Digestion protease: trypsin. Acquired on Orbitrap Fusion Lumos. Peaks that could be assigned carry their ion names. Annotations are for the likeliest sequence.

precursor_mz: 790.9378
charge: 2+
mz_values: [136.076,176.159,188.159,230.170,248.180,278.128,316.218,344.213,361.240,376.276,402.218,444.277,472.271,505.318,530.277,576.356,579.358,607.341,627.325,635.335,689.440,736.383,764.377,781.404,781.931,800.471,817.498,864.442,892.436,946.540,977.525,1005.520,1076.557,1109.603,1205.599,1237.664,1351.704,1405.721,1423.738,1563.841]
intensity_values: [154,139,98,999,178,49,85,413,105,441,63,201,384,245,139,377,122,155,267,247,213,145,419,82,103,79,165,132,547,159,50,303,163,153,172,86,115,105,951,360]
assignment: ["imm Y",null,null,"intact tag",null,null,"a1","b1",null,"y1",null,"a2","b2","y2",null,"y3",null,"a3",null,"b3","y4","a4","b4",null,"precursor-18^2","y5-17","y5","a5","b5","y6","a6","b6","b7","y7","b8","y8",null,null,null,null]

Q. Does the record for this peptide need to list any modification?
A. Yes, it has a TMT 6/10/11-plex tag on the N-terminus and a TMT 6/10/11-plex tag on K9.

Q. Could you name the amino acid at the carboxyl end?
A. The residue is lysine (K).

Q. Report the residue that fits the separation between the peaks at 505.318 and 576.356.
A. Peak-to-peak difference 71.038; matches alanine (A), residue mass 71.037.

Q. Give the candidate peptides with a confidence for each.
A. (tmt)-NQYEQLAEK(tmt)
How sure: 99%

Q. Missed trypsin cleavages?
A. The peptide contains none.